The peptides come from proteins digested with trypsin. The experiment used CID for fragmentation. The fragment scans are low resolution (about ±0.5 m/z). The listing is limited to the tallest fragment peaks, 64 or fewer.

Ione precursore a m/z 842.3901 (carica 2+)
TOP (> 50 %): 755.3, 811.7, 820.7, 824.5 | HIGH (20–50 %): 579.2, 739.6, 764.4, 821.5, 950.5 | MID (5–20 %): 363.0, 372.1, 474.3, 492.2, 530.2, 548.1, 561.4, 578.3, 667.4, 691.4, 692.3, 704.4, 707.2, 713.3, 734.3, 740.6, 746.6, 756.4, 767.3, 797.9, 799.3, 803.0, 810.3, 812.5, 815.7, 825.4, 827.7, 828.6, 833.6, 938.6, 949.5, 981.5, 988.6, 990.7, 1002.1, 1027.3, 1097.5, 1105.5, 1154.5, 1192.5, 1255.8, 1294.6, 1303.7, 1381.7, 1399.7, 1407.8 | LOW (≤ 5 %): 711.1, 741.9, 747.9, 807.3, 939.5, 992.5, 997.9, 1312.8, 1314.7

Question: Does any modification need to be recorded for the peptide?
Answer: Yes, carbamylation on the N-terminus.

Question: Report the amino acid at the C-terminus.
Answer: That is lysine (K).

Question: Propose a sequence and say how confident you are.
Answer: (carb)-LQSGTGFEELSESEK
Match confidence: 90%
Competing matches: none

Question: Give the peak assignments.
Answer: 372.1: b3 | 474.3: y4-H2O | 492.2: y4 | 530.2: b5 | 561.4: y5-H2O | 579.2: y5 | 692.3: y6 | 734.3: b7 | 755.3: y14-H2O²⁺ | 764.4: y14²⁺ | 833.6: precursor-H2O²⁺ | 950.5: y8 | 992.5: b9 | 1097.5: y9 | 1105.5: b10 | 1154.5: y10 | 1192.5: b11 | 1294.6: y12-H2O | 1303.7: b12-H2O | 1381.7: y13-H2O | 1399.7: y13